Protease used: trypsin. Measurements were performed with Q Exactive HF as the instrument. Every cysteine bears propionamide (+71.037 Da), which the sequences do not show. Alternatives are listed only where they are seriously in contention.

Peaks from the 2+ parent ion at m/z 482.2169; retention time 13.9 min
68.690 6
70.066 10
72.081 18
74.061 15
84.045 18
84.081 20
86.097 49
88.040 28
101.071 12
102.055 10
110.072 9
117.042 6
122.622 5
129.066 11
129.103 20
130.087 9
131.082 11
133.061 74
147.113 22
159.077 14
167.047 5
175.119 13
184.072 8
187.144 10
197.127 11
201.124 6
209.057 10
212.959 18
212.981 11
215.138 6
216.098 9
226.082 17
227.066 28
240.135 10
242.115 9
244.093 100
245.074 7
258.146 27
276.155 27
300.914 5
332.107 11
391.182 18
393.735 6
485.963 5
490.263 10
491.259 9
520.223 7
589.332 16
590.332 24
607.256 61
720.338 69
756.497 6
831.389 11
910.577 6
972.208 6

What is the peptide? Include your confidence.
DQLSEDEK
Conf.: 99%
Other possibilities: nothing close

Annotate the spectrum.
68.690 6 ?
70.066 10 ?
72.081 18 ?
74.061 15 ?
84.045 18 Imm-E-H2O
84.081 20 Imm-K-NH3
86.097 49 Imm-L/I
88.040 28 a1
101.071 12 Imm-Q
102.055 10 Imm-E
110.072 9 ?
117.042 6 ?
122.622 5 ?
129.066 11 ?
129.103 20 y1-H2O
130.087 9 y1-NH3
131.082 11 ?
133.061 74 ?
147.113 22 y1
159.077 14 ?
167.047 5 ?
175.119 13 ?
184.072 8 ?
187.144 10 ?
197.127 11 ?
201.124 6 int(LS)
209.057 10 ?
212.959 18 ?
212.981 11 ?
215.138 6 ?
216.098 9 a2
226.082 17 b2-H2O
227.066 28 b2-NH3
240.135 10 ?
242.115 9 ?
244.093 100 b2
245.074 7 int(ED)
258.146 27 y2-H2O
276.155 27 y2
300.914 5 ?
332.107 11 int(SED)
391.182 18 y3
393.735 6 ?
485.963 5 ?
490.263 10 ?
491.259 9 ?
520.223 7 y4
589.332 16 ?
590.332 24 ?
607.256 61 y5
720.338 69 y6
756.497 6 ?
831.389 11 ?
910.577 6 ?
972.208 6 ?

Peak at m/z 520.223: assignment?
You are looking at y4 at m/z 520.223, which corresponds to the last 4 residues (EDEK), charge 1+.